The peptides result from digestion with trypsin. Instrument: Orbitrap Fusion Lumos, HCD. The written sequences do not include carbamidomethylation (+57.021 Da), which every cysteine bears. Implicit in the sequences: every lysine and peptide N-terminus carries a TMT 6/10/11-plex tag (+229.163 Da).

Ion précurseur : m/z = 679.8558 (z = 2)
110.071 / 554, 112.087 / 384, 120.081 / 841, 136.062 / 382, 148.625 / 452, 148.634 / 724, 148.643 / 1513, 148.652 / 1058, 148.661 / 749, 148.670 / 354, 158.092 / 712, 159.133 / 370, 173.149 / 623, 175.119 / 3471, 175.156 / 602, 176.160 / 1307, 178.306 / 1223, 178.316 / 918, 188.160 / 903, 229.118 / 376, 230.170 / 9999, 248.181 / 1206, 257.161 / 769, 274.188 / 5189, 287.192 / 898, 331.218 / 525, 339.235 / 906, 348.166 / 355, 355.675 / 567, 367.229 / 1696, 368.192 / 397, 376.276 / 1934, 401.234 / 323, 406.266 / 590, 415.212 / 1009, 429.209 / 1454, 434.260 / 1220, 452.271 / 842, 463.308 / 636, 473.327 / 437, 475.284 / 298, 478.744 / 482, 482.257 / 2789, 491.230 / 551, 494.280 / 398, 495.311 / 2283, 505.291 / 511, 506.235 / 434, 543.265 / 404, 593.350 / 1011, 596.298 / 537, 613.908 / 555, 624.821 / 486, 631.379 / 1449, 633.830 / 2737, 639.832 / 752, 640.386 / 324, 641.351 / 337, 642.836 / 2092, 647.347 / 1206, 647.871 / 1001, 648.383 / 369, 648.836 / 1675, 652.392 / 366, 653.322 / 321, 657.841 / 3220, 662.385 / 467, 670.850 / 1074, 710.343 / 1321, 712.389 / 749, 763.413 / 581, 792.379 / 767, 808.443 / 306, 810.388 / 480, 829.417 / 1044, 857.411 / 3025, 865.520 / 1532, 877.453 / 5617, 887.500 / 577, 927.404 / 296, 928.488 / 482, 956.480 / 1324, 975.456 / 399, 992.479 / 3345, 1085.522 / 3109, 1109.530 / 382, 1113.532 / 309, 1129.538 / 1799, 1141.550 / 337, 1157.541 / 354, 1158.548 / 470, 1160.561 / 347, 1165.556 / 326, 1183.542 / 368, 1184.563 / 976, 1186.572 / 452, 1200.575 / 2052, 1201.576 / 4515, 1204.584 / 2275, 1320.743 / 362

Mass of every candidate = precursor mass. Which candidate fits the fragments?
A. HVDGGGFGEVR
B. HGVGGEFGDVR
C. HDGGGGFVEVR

Option C: HDGGGGFVEVR.

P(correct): 0.99
Explained peaks: 175.12 [y1]; 274.19 [y2]; 763.41 [y7]; 877.45 [y9]; 992.48 [y10]; 367.23 [b1]; 482.26 [b2]; 596.30 [b4]; 653.32 [b5]; 710.34 [b6]; 355.68 [b6^2]; 857.41 [b7]; 429.21 [b7^2]; 956.48 [b8]; 478.74 [b8^2]; 1085.52 [b9]; 543.27 [b9^2]; 158.09 [y1-NH3]; 257.16 [y2-NH3]; 975.46 [y10-NH3]; 339.24 [a1]; 829.42 [a7]; 928.49 [a8]; 670.85 [precursor-H2O^2]; 110.07 [H immonium]; 112.09 [R-NH3 immonium]; 120.08 [F immonium]; 230.17 [cleaved tag]